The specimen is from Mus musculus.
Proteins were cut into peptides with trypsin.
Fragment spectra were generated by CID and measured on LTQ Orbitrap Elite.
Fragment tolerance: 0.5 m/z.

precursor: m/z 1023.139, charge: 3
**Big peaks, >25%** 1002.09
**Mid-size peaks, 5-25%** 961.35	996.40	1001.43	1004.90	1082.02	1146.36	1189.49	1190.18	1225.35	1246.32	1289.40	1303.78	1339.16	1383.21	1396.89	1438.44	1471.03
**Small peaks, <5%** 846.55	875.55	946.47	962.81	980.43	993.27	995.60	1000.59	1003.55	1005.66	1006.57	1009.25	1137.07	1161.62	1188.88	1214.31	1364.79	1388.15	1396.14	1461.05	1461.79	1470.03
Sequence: KM[Oxidation]DADLSQLQTEVEEAVQEC[Carbamidomethyl]RN[Deamidated]AEEK
Certainty: 55%
Next best: KM[Oxidation]DADLSQLQTEVEEAVQ[Deamidated]EC[Carbamidomethyl]RNAEEK - 25%
Annotated peaks, assuming the first:
ion	m/z
y14^2+	846.55
b9-NH3	1001.43
y18^2+	1082.02
y20^2+	1189.49
y21^2+	1246.32
y22^2+	1303.78
y23^2+	1339.16
y24^2+ or b24^2+	1396.89